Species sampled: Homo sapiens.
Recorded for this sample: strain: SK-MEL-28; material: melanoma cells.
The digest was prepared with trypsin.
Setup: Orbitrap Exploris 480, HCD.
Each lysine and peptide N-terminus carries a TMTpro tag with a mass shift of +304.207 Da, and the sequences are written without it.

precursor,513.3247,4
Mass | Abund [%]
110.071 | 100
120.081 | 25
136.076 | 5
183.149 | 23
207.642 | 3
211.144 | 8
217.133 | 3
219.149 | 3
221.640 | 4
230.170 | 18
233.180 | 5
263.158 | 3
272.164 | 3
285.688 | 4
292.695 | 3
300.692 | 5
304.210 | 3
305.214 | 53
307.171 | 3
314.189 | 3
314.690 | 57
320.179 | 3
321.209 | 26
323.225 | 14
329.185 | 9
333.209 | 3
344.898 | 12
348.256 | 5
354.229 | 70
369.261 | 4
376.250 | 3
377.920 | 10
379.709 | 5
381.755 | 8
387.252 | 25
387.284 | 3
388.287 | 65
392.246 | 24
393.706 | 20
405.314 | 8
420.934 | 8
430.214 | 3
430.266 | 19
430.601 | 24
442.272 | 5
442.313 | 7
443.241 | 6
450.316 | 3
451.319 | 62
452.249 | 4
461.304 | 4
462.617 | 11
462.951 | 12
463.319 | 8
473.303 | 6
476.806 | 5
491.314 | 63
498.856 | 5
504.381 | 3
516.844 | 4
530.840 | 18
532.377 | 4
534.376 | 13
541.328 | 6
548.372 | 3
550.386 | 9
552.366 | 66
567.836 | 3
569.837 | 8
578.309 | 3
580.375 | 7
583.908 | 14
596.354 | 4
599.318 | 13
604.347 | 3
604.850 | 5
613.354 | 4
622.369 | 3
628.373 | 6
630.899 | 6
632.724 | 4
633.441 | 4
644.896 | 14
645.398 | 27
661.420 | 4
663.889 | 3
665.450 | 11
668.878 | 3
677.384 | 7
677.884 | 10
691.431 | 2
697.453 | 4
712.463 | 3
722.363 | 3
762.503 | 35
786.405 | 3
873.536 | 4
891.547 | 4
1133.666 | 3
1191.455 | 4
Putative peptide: SVHKVEPITK - 0.99
Modified residues: only the fixed ones; Chemical formula: C75[13C]21H163N17[15N]6O24; Monoisotopic mass: 2049.2768 Da; Share of listed intensity explained: 59%; Backbone bonds with an ion: 9 of 9; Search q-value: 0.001; Taxon: Homo sapiens
Ions assigned:
110.07	Imm-H
183.15	internal PI-CO
211.14	internal PI
305.21	tag ion
314.69	b3²⁺
354.23	b4³⁺
381.76	y4²⁺
387.25	b5³⁺
392.25	b1
430.27	b6³⁺
430.60	b6³⁺ 13C
451.32	y1
462.62	b7³⁺
462.95	b7³⁺ 13C
463.32	a2
473.30	b2-H2O
491.31	b2
504.38	internal KV-CO
530.84	b4²⁺
532.38	internal KV
552.37	y2
580.38	b5²⁺
628.37	b3
644.90	b6²⁺
661.42	internal KVE
665.45	y3
762.50	y4
873.54	y5-H2O
891.55	y5